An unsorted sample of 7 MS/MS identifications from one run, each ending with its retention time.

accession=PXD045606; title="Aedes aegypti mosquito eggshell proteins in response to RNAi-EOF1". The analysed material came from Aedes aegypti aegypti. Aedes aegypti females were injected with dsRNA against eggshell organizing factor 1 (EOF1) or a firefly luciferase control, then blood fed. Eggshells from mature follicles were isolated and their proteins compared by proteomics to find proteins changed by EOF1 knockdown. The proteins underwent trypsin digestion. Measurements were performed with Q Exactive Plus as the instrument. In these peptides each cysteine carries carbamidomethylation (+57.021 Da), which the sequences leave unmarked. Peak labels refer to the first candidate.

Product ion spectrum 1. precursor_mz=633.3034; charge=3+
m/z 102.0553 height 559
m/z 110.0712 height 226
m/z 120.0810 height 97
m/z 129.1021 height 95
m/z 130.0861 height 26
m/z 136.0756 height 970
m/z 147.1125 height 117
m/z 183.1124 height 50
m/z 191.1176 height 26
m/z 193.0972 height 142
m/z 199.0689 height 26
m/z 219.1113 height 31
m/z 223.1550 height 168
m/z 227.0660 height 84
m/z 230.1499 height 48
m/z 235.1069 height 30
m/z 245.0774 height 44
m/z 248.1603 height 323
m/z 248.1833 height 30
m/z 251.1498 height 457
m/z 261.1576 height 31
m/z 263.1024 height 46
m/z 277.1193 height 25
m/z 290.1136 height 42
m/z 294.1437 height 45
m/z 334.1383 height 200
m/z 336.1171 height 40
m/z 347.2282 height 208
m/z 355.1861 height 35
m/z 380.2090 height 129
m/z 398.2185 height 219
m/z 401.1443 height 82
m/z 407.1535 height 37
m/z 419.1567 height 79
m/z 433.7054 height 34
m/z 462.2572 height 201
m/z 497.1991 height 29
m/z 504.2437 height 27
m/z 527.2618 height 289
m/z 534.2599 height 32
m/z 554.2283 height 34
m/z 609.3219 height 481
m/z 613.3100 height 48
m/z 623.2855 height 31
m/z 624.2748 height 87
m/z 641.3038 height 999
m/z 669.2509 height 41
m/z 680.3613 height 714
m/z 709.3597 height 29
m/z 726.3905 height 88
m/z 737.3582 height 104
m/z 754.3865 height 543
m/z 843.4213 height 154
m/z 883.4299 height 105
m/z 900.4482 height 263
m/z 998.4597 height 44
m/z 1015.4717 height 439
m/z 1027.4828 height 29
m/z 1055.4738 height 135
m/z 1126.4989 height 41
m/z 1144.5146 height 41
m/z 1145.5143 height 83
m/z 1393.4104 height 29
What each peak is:
641.3038	b5
136.0756	Y immonium
680.3613	y6
102.0553	E immonium
754.3865	b6
609.3219	y5
251.1498	b2
1015.4717	y9
248.1603	y2
527.2618	b4
900.4482	y8
110.0712	H immonium
398.2185	b3
347.2282	y3
462.2572	y4
334.1383	internal-AFD
223.1550	a2
843.4213	y7
1055.4738	b9
380.2090	b3-H2O
147.1125	y1
883.4299	b7
737.3582	b6-NH3
120.0810	F immonium
129.1021	y1-H2O
726.3905	a6
624.2748	b5-NH3
227.0660	internal-ED-H2O
230.1499	y2-H2O
613.3100	a5
263.1024	internal-FD
245.0774	internal-ED
998.4597	b8
1144.5146	y10
1126.4989	y10-H2O
336.1171	internal-DGY
407.1535	internal-DGYA
433.7054	b7-NH3(2+)
219.1113	internal-AF
261.1576	internal-LF
235.1069	internal-YA
1027.4828	a9
497.1991	internal-YAFD
504.2437	internal-LFEN
130.0861	y1-NH3
191.1176	internal-AF-CO
277.1193	internal-FE
Match: HLFENLEDGYAFDVTK (very high)
Elution time: 127.4 minutes

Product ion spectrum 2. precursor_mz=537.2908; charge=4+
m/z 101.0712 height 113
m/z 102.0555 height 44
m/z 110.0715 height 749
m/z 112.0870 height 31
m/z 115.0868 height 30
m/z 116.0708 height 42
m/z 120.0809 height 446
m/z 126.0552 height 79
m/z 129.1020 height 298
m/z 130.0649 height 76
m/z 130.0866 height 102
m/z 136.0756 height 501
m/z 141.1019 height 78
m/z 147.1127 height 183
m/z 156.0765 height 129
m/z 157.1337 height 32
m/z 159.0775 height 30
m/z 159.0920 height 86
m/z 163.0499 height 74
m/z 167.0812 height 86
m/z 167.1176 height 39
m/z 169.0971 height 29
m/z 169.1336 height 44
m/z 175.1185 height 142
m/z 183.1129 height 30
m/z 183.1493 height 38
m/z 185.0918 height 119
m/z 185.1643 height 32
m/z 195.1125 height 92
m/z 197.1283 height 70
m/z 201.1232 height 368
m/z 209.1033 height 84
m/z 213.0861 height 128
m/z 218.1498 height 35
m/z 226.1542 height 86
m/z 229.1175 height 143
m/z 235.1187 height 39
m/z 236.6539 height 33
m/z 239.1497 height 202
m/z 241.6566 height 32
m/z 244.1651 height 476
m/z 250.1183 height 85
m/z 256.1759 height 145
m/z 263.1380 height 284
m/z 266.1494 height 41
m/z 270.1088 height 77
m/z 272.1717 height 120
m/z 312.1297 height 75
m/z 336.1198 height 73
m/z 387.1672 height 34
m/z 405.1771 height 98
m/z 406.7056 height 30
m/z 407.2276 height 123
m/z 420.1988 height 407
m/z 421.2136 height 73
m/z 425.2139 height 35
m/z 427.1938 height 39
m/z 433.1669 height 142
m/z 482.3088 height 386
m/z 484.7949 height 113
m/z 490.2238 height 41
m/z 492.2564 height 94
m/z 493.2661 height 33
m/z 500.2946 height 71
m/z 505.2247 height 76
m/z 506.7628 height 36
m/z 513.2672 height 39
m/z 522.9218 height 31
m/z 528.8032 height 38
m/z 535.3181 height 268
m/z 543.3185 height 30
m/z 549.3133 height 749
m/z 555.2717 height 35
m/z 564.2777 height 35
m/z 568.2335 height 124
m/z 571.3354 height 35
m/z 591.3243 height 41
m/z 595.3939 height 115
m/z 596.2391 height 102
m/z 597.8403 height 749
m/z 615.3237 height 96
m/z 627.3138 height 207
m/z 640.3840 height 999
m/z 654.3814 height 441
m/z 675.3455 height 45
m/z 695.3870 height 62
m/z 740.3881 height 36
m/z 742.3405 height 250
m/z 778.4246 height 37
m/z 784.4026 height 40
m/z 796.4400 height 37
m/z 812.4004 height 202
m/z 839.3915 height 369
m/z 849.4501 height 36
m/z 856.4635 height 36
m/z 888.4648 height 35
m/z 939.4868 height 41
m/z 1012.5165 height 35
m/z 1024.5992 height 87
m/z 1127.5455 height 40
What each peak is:
549.3133	b9(2+)
597.8403	b10(2+)
136.0756	Y immonium
244.1651	y2
120.0809	b2-NH3(2+)
654.3814	b11(2+)
420.1988	y7(2+)
839.3915	y7
129.1020	y1-H2O
742.3405	y6
627.3138	y5
239.1497	b2-NH3
147.1127	y1
256.1759	b2
213.0861	internal-PD
407.2276	y3
185.0918	internal-PD-CO
484.7949	b8(2+)
101.0712	Q immonium
130.0866	y1-NH3
226.1542	y2-H2O
270.1088	internal-PDG
336.1198	internal-DGY
500.2946	b4
102.0555	E immonium
888.4648	y15-H2O(2+)
571.3354	b5
112.0870	R-NH3 immonium
Match: VRPFAQLREPIPDGYYPK (very high)
Elution time: 100.7 minutes

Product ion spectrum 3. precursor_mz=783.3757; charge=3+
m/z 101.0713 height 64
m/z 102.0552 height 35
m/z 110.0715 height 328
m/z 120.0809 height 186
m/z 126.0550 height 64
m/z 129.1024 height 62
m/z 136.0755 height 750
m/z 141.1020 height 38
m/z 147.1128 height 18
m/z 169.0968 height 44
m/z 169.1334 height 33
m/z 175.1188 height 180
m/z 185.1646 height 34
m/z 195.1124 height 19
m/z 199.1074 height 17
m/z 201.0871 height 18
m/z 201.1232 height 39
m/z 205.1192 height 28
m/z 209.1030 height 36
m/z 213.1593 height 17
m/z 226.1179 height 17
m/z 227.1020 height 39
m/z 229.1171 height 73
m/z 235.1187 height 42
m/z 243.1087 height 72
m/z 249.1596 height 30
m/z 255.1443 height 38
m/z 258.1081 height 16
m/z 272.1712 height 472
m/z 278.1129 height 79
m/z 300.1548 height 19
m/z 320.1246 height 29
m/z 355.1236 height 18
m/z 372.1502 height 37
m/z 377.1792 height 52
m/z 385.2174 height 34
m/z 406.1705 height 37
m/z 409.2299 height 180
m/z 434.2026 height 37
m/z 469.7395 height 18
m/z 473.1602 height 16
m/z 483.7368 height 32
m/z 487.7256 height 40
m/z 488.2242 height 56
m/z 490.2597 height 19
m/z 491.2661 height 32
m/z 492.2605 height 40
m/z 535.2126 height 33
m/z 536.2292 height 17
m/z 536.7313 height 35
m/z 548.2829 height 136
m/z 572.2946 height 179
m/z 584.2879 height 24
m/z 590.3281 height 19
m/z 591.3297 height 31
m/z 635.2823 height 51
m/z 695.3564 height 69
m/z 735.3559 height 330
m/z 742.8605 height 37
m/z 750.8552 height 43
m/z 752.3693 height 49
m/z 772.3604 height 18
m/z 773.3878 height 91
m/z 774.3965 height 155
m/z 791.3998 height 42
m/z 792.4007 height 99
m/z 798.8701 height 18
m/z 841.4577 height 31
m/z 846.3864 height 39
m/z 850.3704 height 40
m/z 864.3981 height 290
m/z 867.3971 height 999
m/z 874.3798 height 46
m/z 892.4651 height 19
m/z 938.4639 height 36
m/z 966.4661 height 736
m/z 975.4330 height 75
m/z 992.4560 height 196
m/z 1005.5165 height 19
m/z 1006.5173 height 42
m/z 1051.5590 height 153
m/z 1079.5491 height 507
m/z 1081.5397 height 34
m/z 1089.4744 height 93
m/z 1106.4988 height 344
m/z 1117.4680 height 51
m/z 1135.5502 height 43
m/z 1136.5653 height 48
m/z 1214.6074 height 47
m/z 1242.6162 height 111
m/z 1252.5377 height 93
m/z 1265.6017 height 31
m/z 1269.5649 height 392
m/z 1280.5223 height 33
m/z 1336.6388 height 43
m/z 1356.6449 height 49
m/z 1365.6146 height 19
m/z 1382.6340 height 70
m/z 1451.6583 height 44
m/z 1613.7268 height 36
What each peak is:
867.3971	b7
136.0755	Y immonium
966.4661	b8
1079.5491	b9
272.1712	y2
1269.5649	y9
1106.4988	y8
735.3559	y5
110.0715	H immonium
864.3981	y6
992.4560	y7
120.0809	F immonium
409.2299	y3
175.1188	y1
572.2946	y4
1051.5590	a9
548.2829	b4
1242.6162	b10
1252.5377	y9-NH3
1089.4744	y8-NH3
278.1129	internal-YN
975.4330	y7-NH3
229.1171	internal-EV
243.1087	internal-NQ
1382.6340	y10
695.3564	b5
101.0713	Q immonium
635.2823	y9(2+)
1356.6449	b11
752.3693	b6
235.1187	internal-HP
487.7256	y7-H2O(2+)
850.3704	b7-NH3
201.1232	internal-EV-CO
846.3864	y6-H2O
255.1443	y2-NH3
742.8605	b12(2+)
434.2026	b7(2+)
406.1705	internal-YNQ
372.1502	internal-NQE
102.0552	E immonium
185.1646	internal-VI-CO
385.2174	b3
535.2126	internal-YNQE
483.7368	b8(2+)
320.1246	internal-FGD
205.1192	y3(2+)
1365.6146	y10-NH3
798.8701	y12(2+)
213.1593	internal-VI
258.1081	internal-QE
Match: REVYFGDVIYNQEYYHPR (very high)
Elution time: 106.7 minutes

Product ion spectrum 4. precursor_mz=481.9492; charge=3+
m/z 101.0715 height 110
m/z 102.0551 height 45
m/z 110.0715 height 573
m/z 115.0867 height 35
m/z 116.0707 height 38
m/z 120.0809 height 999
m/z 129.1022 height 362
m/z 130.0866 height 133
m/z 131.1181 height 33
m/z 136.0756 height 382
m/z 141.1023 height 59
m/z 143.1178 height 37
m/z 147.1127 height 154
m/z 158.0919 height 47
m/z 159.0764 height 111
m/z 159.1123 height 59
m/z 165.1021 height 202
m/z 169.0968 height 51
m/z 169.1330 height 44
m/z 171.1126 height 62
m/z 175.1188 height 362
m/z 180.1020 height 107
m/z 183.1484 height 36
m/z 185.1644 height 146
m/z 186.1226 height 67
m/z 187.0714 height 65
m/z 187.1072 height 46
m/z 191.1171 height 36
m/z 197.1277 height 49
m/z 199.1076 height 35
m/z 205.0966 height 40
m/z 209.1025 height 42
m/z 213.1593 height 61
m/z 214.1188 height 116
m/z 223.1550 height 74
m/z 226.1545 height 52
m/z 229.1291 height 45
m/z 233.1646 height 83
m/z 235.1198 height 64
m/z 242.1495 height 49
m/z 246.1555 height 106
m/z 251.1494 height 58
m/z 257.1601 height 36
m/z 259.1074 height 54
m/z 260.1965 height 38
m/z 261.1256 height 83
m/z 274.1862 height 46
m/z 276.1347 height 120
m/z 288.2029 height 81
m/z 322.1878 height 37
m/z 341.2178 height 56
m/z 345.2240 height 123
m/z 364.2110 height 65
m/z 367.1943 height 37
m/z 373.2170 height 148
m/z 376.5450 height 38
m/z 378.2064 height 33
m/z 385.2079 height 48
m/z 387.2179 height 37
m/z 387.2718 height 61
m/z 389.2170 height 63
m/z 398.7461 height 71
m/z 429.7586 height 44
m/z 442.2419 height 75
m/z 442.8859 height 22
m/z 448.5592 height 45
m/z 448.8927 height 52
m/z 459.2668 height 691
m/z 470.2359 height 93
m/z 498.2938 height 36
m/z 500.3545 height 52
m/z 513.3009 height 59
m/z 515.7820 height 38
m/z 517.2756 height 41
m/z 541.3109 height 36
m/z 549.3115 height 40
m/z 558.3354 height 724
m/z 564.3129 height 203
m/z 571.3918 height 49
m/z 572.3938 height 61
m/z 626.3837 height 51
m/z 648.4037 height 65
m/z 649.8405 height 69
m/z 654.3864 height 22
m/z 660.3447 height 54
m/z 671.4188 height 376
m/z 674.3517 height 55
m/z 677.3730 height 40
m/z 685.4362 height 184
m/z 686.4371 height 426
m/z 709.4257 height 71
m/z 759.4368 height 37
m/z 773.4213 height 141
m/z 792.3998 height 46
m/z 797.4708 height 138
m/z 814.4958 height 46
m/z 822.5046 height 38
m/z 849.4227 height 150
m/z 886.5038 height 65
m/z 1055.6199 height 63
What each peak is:
558.3354	y5
459.2668	y4
671.4188	y6
175.1188	y1
773.4213	b7
345.2240	y3
246.1555	y2
261.1256	b2
442.2419	y4-NH3
709.4257	b7-CH4SO
886.5038	b8
1055.6199	y10
389.2170	b3
674.3517	b6
197.1277	b2-CH4SO
385.2079	internal-PTSV
158.0919	y1-NH3
229.1291	y2-NH3
822.5046	b8-CH4SO
387.2179	b7(2+)
541.3109	y5-NH3
498.2938	internal-PTSVL
378.2064	b7-H2O(2+)
654.3864	y6-NH3
Match: LM[Oxidation]KPTSVLVNVAR (very high)
Elution time: 70.4 minutes

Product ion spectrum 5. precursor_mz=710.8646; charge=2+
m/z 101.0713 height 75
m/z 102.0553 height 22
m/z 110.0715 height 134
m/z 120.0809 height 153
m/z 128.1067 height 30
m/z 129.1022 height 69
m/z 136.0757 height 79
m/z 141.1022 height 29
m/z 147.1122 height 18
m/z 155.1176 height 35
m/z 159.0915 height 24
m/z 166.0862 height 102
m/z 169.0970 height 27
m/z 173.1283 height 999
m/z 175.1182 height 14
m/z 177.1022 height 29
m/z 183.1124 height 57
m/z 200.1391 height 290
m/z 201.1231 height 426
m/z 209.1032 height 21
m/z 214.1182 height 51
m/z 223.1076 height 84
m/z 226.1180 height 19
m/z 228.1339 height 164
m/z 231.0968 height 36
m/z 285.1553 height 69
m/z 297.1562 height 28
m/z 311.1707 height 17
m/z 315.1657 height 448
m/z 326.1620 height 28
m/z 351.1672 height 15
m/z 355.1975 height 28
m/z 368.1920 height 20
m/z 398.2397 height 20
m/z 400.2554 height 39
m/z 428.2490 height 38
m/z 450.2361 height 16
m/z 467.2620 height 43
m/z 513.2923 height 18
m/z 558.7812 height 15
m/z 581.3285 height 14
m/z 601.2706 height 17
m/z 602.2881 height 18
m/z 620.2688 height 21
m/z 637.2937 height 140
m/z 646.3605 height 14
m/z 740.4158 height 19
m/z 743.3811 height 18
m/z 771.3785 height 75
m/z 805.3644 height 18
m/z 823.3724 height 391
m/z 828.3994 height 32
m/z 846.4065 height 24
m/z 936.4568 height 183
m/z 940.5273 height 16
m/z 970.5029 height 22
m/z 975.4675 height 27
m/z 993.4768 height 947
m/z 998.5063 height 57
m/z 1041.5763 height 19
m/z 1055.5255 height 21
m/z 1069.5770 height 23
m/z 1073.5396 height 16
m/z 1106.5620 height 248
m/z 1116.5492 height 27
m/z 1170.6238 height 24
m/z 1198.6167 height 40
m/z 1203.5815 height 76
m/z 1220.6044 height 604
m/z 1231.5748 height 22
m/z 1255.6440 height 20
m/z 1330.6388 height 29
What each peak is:
173.1283	a2
993.4768	y8
1220.6044	y10
315.1657	b3
201.1231	b2
823.3724	y6
200.1391	internal-NL-CO
1106.5620	y9
936.4568	y7
228.1339	internal-NL
120.0809	F immonium
637.2937	y5
166.0862	y1
223.1076	y2
1203.5815	y10-NH3
285.1553	internal-NLG
183.1124	b2-H2O
214.1182	internal-VN
467.2620	b5-H2O
1198.6167	b10
400.2554	a4
428.2490	b4
297.1562	b3-H2O
975.4675	y8-H2O
1170.6238	a10
159.0915	W immonium
1069.5770	b9
102.0553	E immonium
620.2688	y5-NH3
1255.6440	b11
398.2397	internal-NLGL
1041.5763	a9
513.2923	internal-GLWR
805.3644	y6-H2O
602.2881	y10-NH3(2+)
601.2706	internal-WREE
940.5273	b8
581.3285	b6-NH3
Match: TVNLGLWREEGF (very high)
Elution time: 137.7 minutes

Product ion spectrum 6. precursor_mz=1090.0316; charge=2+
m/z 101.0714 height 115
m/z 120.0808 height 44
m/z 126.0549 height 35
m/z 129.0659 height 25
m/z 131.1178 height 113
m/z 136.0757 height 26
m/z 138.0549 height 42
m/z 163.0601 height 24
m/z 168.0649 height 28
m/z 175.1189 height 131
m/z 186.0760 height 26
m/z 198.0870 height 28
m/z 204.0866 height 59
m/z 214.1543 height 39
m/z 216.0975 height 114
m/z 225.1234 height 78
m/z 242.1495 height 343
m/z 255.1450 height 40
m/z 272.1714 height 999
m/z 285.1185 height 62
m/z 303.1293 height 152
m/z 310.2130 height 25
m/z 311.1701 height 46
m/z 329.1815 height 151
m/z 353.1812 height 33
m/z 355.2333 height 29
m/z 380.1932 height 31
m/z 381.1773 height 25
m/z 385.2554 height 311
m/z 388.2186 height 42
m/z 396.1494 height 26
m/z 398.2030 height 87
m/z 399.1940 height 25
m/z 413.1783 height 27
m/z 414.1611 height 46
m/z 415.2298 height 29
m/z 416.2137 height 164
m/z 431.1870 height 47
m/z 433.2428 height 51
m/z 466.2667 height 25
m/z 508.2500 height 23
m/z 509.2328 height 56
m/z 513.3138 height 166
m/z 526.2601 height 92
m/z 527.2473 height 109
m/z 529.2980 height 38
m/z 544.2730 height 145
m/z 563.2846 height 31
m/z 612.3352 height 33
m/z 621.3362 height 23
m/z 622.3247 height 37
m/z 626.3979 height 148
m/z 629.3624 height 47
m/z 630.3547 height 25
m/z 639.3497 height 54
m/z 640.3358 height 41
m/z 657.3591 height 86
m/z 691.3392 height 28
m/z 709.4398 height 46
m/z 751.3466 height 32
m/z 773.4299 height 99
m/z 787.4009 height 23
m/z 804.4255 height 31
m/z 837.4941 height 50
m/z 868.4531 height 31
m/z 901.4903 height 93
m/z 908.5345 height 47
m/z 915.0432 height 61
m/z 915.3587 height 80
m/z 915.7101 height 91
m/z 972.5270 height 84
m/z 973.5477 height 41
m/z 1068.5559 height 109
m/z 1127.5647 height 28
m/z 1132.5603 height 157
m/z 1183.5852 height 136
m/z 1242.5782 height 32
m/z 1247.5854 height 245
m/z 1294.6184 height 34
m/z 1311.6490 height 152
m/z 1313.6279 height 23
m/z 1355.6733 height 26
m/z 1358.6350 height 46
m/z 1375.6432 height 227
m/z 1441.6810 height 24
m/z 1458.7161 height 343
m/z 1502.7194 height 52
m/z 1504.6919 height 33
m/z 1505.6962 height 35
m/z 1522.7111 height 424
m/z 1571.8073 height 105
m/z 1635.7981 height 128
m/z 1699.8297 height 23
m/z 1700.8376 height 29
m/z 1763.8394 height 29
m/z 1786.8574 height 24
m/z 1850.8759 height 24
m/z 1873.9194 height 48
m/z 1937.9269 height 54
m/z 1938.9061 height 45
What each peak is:
272.1714	y2
1522.7111	y12
242.1495	b2
1458.7161	y12-CH4SO
385.2554	y3
1247.5854	y10
1375.6432	y11
513.3138	y4
416.2137	b4
1132.5603	y9
303.1293	internal-QSS
1311.6490	y11-CH4SO
329.1815	b3
626.3979	y5
544.2730	b5
1183.5852	y10-CH4SO
175.1189	y1
1635.7981	y13
101.0714	Q immonium
216.0975	internal-QS
527.2473	b5-NH3
1068.5559	y9-CH4SO
1571.8073	y13-CH4SO
773.4299	y6
901.4903	y7
526.2601	b5-H2O
398.2030	b4-H2O
657.3591	b6
972.5270	y8
225.1234	b2-NH3
285.1185	internal-QSS-H2O
1937.9269	y16
639.3497	b6-H2O
837.4941	y7-CH4SO
1873.9194	y16-CH4SO
629.3624	a6
431.1870	internal-QSSQ
908.5345	y8-CH4SO
709.4398	y6-CH4SO
311.1701	b3-H2O
120.0808	F immonium
388.2186	a4
640.3358	b6-NH3
255.1450	y2-NH3
214.1543	a2
1505.6962	y12-NH3
1504.6919	y12-H2O
804.4255	b7
1763.8394	y14
355.2333	internal-LQI
198.0870	internal-QS-H2O
1850.8759	y15
787.4009	b7-NH3
Match: LQSSQIFQDCAQM[Oxidation]LQIPR (very high)
Elution time: 128.2 minutes

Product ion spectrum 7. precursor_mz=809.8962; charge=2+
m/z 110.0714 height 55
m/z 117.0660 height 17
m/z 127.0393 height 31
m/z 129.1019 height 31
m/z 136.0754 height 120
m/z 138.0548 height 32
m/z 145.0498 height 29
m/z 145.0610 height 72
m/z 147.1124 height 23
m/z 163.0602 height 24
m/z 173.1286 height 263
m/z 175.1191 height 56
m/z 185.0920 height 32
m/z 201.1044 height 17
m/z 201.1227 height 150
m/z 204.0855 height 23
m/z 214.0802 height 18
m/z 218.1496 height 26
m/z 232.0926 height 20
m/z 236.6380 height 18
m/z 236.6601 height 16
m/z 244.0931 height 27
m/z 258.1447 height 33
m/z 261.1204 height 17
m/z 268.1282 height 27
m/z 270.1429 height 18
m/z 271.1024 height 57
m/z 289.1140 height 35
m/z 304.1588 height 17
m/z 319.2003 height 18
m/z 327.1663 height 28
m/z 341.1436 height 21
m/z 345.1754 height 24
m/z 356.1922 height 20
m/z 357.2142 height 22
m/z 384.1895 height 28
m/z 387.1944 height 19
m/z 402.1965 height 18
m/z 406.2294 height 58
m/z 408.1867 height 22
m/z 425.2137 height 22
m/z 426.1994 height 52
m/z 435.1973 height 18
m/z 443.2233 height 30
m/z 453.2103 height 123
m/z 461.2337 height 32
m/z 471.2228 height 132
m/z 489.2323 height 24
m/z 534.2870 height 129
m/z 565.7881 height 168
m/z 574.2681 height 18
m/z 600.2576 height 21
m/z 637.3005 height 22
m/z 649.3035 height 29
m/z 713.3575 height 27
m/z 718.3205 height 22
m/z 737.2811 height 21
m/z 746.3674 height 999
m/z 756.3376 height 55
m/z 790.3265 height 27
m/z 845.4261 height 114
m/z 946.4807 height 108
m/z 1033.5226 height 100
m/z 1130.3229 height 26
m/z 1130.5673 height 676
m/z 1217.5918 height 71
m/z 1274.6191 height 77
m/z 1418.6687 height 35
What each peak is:
746.3674	y7
1130.5673	y11
173.1286	a2
565.7881	y11(2+)
201.1227	b2
471.2228	b6-H2O
534.2870	y5
845.4261	y8
946.4807	y9
1033.5226	y10
1274.6191	y13
145.0610	internal-GS
1217.5918	y12
406.2294	y4
1418.6687	y15
289.1140	internal-GSGS
258.1447	b3
185.0920	internal-SP
461.2337	a6
129.1019	y1-H2O
327.1663	b4-H2O
384.1895	b5-H2O
244.0931	internal-DQ
218.1496	y2
489.2323	b6
345.1754	b4
147.1124	y1
600.2576	internal-PDQSTA
341.1436	internal-PDQ
232.0926	internal-SGS
214.0802	internal-SGS-H2O
319.2003	y3
402.1965	b5
117.0660	internal-GS-CO
Match: SLGSGSPSTVPDQSTAK (very high)
Elution time: 47.1 minutes